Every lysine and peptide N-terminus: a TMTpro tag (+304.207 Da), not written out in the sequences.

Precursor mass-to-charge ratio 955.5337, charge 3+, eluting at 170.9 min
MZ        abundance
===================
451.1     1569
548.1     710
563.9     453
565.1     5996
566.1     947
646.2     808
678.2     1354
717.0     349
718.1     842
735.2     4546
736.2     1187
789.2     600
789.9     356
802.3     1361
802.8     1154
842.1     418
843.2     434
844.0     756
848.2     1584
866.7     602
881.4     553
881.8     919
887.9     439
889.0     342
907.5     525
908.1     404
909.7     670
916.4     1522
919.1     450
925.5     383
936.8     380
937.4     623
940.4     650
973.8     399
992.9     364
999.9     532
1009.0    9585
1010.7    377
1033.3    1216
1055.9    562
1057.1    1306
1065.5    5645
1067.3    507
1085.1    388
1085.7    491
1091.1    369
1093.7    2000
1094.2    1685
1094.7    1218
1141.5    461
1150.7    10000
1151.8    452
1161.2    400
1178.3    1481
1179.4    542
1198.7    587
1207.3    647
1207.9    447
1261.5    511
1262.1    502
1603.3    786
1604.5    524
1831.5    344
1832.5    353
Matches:
1. ELEITNSSPTNIEVNALGINK: secure, 99%
Modifications: only the fixed ones
Calculated mass: 2863.5788 Da
Bonds covered: 10 of 20
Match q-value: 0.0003
Measured neutral mass: 2863.579 Da
Annotated peaks: 451.1 (y1) | 565.1 (y2) | 678.2 (y3) | 735.2 (y4) | 848.2 (y5) | 1033.3 (y7) | 1261.5 (y9) | 844.0 (y13++) | 789.2 (b4) | 1178.3 (b8) | 802.3 (b12++) | 866.7 (b13++) | 916.4 (b14++) | 1009.0 (b16++) | 1065.5 (b17++) | 1093.7 (b18++) | 1150.7 (b19++) | 548.1 (y2-NH3) | 718.1 (y4-NH3) | 999.9 (b16-H2O++) | 1141.5 (b19-H2O++) | 566.1 (y2 M+1) | 736.2 (y4 M+1) | 1179.4 (b8 M+1)

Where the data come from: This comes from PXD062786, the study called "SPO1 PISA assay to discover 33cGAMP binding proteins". Source organism: Bacillus phage SPO1. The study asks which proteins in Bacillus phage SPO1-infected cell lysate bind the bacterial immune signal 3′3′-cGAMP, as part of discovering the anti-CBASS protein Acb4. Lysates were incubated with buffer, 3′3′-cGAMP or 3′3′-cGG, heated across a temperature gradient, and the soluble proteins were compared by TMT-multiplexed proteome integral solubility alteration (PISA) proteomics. The sample: material: phage-infected cell lysate; extract: soluble protein after heat treatment (PISA); multiplexed conditions: buffer control, 3′3′-cGAMP 200 µM, 3′3′-cGG 200 µM; heat gradient 48–58 °C. Cleavage enzyme: trypsin. Recorded with CID fragmentation (instrument: Orbitrap Eclipse). Expect fragment mass errors of up to 0.5 m/z.